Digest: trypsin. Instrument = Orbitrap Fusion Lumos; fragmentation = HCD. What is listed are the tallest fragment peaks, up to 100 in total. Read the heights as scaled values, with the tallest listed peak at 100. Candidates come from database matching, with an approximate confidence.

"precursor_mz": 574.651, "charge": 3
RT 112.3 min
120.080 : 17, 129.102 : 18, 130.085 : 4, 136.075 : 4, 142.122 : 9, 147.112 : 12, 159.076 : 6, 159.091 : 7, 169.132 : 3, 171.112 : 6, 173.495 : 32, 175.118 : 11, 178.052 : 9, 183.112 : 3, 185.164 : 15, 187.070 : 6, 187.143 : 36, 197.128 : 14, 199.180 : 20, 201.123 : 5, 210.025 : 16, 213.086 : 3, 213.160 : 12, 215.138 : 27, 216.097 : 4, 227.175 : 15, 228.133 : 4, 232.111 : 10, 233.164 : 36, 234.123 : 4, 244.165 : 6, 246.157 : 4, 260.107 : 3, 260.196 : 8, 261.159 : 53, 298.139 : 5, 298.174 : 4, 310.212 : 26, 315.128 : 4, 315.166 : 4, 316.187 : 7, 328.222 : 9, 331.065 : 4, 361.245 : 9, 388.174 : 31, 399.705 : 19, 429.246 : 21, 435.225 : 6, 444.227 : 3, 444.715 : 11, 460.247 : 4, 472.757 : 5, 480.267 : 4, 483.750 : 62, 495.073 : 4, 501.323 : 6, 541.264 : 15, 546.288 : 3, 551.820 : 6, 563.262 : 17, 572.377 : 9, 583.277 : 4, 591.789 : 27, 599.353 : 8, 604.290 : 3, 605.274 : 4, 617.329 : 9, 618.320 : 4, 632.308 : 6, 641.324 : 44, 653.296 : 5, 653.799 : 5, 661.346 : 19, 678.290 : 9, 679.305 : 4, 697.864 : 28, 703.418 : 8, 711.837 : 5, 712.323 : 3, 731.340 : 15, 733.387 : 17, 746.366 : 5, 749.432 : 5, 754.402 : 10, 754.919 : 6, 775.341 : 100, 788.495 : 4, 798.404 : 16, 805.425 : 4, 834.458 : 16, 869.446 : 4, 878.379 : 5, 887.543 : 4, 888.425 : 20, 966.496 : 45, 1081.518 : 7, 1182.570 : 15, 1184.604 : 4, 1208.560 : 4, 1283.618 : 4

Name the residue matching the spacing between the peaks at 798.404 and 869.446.
That is a gap of 71.042, so it matches alanine (A) (residue mass 71.037).

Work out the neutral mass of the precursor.
Mass (neutral) 1720.931 Da, computed as (m/z − 1.00728) × 3.

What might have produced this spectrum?
- LTIIVTDPAHC[Carbamidomethyl]NVLR (secure, 99%)

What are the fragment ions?
y1 = 175.118; y5 = 661.346; y6 = 798.404; y6++ = 399.705; y7 = 869.446; y7++ = 435.225; y8 = 966.496; y8++ = 483.750; y9 = 1081.518; y9++ = 541.264; y10 = 1182.570; y10++ = 591.789; y11++ = 641.324; y12++ = 697.864; y13++ = 754.402; b2 = 215.138; b3 = 328.222; y10-NH3++ = 583.277; y11-H2O++ = 632.308; b2-H2O = 197.128; b3-H2O = 310.212; a2 = 187.143

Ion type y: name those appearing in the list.
y1, y5, y6, y7, y8, y9, y10, y11, y12 and y13.

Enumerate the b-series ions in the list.
b2 and b3.

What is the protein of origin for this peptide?
Ribonuclease P protein subunit p30 (Rpp30, O88796), residues 77 to 91.

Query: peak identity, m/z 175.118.
The peak at m/z 175.118 is y1: the last residue (R), charge 1+.